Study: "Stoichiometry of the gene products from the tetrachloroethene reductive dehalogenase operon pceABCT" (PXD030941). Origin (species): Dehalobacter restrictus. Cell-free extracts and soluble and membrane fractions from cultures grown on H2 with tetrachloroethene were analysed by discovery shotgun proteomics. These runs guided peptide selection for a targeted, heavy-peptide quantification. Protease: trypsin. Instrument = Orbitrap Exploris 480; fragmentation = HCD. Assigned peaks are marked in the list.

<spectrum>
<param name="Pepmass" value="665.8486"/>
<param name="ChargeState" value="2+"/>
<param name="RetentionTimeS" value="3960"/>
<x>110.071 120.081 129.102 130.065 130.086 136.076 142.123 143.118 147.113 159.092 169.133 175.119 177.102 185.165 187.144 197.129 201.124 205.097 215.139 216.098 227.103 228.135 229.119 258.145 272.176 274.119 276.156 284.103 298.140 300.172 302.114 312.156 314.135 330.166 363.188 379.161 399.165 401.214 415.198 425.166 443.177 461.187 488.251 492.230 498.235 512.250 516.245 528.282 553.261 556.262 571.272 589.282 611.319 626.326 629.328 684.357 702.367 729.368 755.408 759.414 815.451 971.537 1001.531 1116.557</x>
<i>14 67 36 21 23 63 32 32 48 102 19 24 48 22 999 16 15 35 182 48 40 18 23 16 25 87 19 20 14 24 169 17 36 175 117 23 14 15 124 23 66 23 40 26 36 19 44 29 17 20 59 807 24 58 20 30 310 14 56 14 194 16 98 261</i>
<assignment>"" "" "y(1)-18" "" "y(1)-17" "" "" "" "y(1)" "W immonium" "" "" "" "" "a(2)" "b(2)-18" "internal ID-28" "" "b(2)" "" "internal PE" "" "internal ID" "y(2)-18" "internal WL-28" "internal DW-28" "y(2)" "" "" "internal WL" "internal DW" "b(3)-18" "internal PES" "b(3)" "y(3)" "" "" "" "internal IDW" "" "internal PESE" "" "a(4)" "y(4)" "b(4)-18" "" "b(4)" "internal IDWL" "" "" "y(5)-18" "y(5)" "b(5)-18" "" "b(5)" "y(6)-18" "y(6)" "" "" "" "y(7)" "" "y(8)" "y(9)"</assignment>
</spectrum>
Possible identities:
1. TIDWLLPESEK	almost certain, 99%
Mods: none
Chemical formula: C61H95N13O20
Monoisotopic mass: 1329.6816 Da
Precursor error: +0.8 ppm
Residues whose order the peaks leave open: T1-I2